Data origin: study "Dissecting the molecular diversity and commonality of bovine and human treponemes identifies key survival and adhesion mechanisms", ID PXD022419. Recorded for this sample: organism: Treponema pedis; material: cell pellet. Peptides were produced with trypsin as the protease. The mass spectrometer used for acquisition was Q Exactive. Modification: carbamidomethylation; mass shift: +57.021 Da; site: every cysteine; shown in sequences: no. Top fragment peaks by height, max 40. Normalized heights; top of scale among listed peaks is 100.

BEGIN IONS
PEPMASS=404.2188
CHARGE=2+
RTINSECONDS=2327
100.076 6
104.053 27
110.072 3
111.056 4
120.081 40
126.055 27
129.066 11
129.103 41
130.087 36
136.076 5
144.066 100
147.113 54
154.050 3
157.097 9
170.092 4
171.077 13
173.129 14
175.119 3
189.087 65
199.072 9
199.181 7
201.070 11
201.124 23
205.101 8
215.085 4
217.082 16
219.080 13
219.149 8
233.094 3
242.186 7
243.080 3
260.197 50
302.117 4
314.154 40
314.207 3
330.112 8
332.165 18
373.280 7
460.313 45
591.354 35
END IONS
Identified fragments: 147.113 = y(1), 260.197 = y(2), 373.280 = y(3), 460.313 = y(4), 591.354 = y(5), 217.082 = b(2), 129.103 = y(1)-H2O, 130.087 = y(1)-NH3, 242.186 = y(2)-H2O, 199.072 = b(2)-H2O, 330.112 = b(3)-H2O, 189.087 = a(2), 173.129 = internal-SL-CO, 201.070 = internal-MS-H2O, 201.124 = internal-SL, 205.101 = internal-TM-CO, 215.085 = internal-TM-H2O, 219.080 = internal-MS, 233.094 = internal-TM, 314.154 = internal-MSL-H2O, 314.207 = internal-SLL, 332.165 = internal-MSL, 104.053 = immonium M
Candidate: DTMSLLK, probability 99%
Modifications: none | Formula: C34H62N8O12S | Calculated mass: 806.4208 Da | Precursor mass error: +2.8 ppm | Explained intensity: 68% | Backbone bonds with an ion: 5 of 6 | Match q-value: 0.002 | Protein: Acetate kinase (ackA, S5ZP21) | Position in protein: 391-397 | Observed mass: 806.423 Da | Order taken from the database: D1-T2